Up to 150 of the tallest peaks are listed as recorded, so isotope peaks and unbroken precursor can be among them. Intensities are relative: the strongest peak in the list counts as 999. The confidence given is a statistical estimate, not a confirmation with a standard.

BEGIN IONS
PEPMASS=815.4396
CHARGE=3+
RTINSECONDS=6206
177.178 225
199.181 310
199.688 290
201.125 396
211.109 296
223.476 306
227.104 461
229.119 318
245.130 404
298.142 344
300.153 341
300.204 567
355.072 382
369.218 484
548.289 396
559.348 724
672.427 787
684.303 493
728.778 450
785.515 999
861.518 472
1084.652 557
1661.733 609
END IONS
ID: LSPAPFYADTPEAAEVLLADLLK, probability 90%
Mods: none
Error: +3.4 ppm
Explained intensity: 40%
Cleavages seen: 6 of 22
Stretches of unproven order: L1-S2, P3-A4, P5-A13, A14-V16, A19-K23
Marked peaks:
559.348 y5
672.427 y6
785.515 y7
1084.652 y10
201.125 b2
369.218 b4
298.142 PEA internal

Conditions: Digested with trypsin. Method used for fragmentation: HCD.